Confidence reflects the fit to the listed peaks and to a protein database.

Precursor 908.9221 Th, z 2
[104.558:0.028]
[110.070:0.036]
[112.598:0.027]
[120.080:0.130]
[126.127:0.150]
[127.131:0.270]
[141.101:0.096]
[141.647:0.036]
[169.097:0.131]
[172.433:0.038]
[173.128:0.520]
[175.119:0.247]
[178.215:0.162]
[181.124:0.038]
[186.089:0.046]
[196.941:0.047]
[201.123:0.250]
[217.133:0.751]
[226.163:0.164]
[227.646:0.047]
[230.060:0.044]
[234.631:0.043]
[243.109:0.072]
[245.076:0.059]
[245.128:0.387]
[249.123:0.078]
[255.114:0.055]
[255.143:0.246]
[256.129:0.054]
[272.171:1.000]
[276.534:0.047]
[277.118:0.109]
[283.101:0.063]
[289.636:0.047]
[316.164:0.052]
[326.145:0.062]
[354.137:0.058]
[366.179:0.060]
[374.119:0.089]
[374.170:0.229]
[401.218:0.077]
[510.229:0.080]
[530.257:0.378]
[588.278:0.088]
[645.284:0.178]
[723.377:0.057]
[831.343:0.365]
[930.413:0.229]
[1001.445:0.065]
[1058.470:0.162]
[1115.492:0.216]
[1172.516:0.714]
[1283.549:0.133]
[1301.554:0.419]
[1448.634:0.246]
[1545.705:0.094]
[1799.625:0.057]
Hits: {"SIAPFEGGGAVGEDEEPR": "high, 99%"}
Mods: none
Molecular formula: C77H117N21O30
Calculated mass: 1815.8275 Da
Intensity explained: 79%
Backbone bonds with an ion: 14 of 17
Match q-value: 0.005
From protein: Biotin-dependent acyl-coenzyme A carboxylase alpha3 subunit (KCV87_23990, A0AA45L456)
Residues: 452-469
Observed mass: 1815.830 Da
Marked peaks: Imm-F 120.080 | int(AP-CO) 141.101 | int(AP) 169.097 | a2 173.128 | y1 175.119 | b2 201.123 | int(PF-CO) 217.133 | int(GGGA) 243.109 | int(ED) 245.076 | int(PF) 245.128 | int(FE-CO) 249.123 | y2-NH3 255.143 | y2 272.171 | int(FE) 277.118 | int(APF) 316.164 | int(EDE) 374.119 | int(PFE) 374.170 | y3 401.218 | y4 530.257 | y5 645.284 | y7 831.343 | y8 930.413 | y9 1001.445 | y10 1058.470 | y11 1115.492 | y12 1172.516 | y13-H2O 1283.549 | y13 1301.554 | y14 1448.634

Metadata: The sample originates from Actinosynnema pretiosum. The study asks which proteins of the ansamitocin P-3 (AP-3) producer Actinosynnema pretiosum bind its own product. Cell lysates were photo-crosslinked with an AP-3-derived diazirine-alkyne probe (QG-YNE) or a control probe lacking AP-3 (dead-YNE), enriched on streptavidin, and compared by TMT 2-plex in three assays with different UV exposure times. The digest was prepared with trypsin. The instrument was Orbitrap Fusion Lumos, and the fragmentation method was HCD.